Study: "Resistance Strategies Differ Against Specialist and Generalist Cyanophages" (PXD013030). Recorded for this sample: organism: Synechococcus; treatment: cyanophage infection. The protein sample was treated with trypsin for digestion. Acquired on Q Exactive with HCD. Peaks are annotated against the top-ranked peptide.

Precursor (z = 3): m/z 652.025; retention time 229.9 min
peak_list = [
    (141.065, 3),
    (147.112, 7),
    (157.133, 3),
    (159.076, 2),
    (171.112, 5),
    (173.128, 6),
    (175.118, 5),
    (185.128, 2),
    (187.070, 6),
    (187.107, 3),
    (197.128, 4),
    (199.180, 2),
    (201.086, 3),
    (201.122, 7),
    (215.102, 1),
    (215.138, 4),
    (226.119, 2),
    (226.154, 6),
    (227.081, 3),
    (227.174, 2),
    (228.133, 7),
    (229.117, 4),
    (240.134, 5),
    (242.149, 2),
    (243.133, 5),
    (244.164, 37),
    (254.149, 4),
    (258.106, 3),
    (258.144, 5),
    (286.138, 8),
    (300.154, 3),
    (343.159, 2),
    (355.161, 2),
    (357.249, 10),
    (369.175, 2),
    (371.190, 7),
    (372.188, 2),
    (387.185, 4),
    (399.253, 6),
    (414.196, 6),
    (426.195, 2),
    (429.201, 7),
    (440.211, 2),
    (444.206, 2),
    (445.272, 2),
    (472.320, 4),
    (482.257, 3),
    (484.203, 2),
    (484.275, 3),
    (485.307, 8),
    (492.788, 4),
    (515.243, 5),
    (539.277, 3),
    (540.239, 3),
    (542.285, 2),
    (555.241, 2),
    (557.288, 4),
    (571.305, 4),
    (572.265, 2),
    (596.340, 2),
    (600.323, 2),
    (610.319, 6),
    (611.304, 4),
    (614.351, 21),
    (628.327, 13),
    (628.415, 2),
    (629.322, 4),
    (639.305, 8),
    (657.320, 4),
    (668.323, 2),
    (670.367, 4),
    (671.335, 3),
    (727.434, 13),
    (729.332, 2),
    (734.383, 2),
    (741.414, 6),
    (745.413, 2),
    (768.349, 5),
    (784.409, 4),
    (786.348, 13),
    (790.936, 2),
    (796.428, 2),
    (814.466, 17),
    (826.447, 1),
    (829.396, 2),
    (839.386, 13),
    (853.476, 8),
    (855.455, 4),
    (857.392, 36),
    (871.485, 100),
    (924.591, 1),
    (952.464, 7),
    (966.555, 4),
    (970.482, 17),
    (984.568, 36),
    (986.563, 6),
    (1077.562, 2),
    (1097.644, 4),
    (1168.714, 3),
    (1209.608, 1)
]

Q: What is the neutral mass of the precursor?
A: 1953.053 Da, which is the difference m/z − 1.00728 multiplied by 3.

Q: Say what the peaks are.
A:
  871.485 y8
  244.164 y2
  857.392 b9
  984.568 y9
  614.351 y5
  970.482 b10
  814.466 y7
  786.348 b8
  839.386 b9-18
  727.434 y6
  357.249 y3
  485.307 y4
  639.305 b7-18
  853.476 y8-18
  286.138 b3
  201.122 internal SL
  952.464 b10-18
  147.112 y1
  228.133 internal VQ
  371.190 internal LEQ
  173.128 internal SL-28
  414.196 b4
  187.070 b2
  226.154 y2-18
  768.349 b8-18
  243.133 internal LE
  171.112 internal LG
  258.144 a3
  657.320 b7
  215.138 internal LE-28
  629.322 a7
  966.555 y9-18
  387.185 internal SVEA
  492.788 y9^2+
  229.117 internal VE
  1097.644 y10
  300.154 internal VEA
  484.275 y9-17^2+
  157.133 internal AI-28
  540.239 b6-18
  187.107 internal SV
  201.086 internal EA
  258.106 internal EQ
  159.076 a2
  185.128 internal AI
  242.149 internal QL
  829.396 a9
  199.180 internal IL-28
  227.174 internal IL
  372.188 internal VQGS
  343.159 internal DVQ
  596.340 y5-18
  1209.608 b13-18
  215.102 internal DV
  826.447 y16-17^2+

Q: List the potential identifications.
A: ADVQGSVEAILGSLEQLPK - highly likely

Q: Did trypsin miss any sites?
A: It has none.